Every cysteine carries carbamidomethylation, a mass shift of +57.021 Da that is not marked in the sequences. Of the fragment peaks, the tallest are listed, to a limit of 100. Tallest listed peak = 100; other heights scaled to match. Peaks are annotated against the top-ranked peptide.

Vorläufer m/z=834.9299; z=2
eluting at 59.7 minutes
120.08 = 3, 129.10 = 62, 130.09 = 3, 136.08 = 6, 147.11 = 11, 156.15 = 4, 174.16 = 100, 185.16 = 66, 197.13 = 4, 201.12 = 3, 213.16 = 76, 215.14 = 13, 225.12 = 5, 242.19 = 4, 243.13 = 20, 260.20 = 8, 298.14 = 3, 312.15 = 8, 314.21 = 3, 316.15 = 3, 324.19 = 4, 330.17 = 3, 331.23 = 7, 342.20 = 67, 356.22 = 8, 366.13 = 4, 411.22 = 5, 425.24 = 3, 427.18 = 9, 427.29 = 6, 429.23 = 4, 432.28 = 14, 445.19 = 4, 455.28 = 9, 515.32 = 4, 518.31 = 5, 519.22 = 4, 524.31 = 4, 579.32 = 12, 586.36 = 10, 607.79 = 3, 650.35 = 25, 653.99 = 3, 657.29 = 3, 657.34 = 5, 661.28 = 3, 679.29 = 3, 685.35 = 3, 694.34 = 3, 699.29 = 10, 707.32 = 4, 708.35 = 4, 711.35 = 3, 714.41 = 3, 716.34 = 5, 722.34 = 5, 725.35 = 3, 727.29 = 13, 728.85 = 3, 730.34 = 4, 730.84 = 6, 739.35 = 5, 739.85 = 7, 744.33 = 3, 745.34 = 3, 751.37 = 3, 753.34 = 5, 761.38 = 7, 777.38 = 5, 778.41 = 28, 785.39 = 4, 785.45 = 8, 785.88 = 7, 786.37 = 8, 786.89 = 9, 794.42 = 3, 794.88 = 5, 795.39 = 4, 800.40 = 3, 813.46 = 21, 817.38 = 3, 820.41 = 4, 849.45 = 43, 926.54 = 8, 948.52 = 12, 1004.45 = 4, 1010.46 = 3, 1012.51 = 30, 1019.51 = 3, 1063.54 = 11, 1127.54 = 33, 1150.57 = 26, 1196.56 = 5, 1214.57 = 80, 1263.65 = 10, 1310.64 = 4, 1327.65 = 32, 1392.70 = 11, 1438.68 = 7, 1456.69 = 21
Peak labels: y1-H2O at 129.10; y1-NH3 at 130.09; immonium Y at 136.08; y1 at 147.11; a2 at 185.16; int LS at 201.12; b2 at 213.16; int LE-CO at 215.14; int LE-H2O at 225.12; y2-H2O at 242.19; int LE at 243.13; y2 at 260.20; int LSD-H2O at 298.14; int ELS-H2O at 312.15; a3 at 314.21; int LSD at 316.15; b3-H2O at 324.19; int ELS at 330.17; y3 at 331.23; b3 at 342.20; int LEL at 356.22; int SDY at 366.13; a4 at 427.29; y4 at 432.28; int ELSD at 445.19; b4 at 455.28; y5-CH4SO at 515.32; b5-H2O at 524.31; y5 at 579.32; y6-CH4SO at 586.36; y11^2 at 607.79; y6 at 650.35; b6 at 657.34; y7-CH4SO at 714.41; y13^2 at 728.85; y7-NH3 at 761.38; y7 at 778.41; y14^2 at 785.39; y8-CH4SO at 785.45; y14^2 iso1 at 785.88; b7 at 820.41; y8 at 849.45; y9-CH4SO at 948.52; y9 at 1012.51; b9 at 1019.51; y10-CH4SO at 1063.54; y10 at 1127.54; y11-CH4SO at 1150.57; y11-H2O at 1196.56; y11 at 1214.57; y12-CH4SO at 1263.65; y12 at 1327.65; y13-CH4SO at 1392.70; y13-H2O at 1438.68; y13 at 1456.69
First choice: VLELSDYAQAM(ox)TALK
Match confidence: 0.99
Mods: oxidation on M11 | Precursor error: +0.7 ppm | Intensity explained: 73% | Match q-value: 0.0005 | Observed mass: 1667.845 Da | Order taken from the database: none

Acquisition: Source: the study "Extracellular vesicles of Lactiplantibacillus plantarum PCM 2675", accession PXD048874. Recorded for this sample: organism: Lactiplantibacillus plantarum; strain: PCM 2675; material: extracellular vesicles; medium: MRS agar. Digestion protease: trypsin. The measurements were made on Q Exactive HF.